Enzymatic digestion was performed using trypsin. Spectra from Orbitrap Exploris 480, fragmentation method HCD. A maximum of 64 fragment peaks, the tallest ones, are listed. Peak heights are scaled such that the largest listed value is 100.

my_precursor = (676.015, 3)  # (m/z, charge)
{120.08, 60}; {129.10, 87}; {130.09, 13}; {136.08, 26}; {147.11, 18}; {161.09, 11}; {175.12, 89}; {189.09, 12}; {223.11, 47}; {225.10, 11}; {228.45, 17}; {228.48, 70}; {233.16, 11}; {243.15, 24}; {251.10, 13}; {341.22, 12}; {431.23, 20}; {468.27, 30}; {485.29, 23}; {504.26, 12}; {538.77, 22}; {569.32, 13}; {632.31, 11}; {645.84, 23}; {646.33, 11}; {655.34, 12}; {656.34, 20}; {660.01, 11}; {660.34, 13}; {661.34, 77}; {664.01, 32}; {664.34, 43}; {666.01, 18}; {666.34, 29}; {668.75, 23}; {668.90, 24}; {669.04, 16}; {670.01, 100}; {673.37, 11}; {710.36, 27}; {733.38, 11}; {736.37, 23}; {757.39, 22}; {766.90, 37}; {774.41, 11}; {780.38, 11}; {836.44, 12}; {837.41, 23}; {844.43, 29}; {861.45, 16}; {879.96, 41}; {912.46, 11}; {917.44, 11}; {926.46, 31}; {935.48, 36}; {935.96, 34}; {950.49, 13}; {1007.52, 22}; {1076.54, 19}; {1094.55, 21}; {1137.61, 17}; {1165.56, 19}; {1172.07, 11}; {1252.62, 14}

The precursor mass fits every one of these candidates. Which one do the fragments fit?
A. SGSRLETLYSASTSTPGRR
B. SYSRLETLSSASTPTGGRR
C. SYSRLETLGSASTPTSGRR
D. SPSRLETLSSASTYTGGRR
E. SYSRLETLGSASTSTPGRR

Candidate E. Matched b and y ions per candidate: 13 for A, 11 for B, 20 for C, 2 for D and 22 for E.

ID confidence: secure
Annotation:
  136.08 immonium Y
  161.09 internal-ST-CO
  175.12 y1
  189.09 internal-ST
  223.11 a2
  243.15 y4^2+
  251.10 b2
  431.23 y8^2+
  468.27 y4-NH3
  485.29 y4
  504.26 b9^2+
  538.77 y11^2+
  569.32 y5-NH3
  645.84 y13^2+
  656.34 y6-NH3
  670.01 precursor-H2O^3+
  673.37 y6
  710.36 y14^2+
  736.37 b6
  757.39 y7-NH3
  766.90 y15^2+
  774.41 y7
  836.44 y16-NH3^2+
  837.41 b7
  844.43 y8-NH3
  861.45 y8
  879.96 y17-NH3^2+
  926.46 b18^2+
  950.49 b8
  1007.52 b9
  1076.54 y11
  1094.55 b10
  1165.56 b11
  1252.62 b12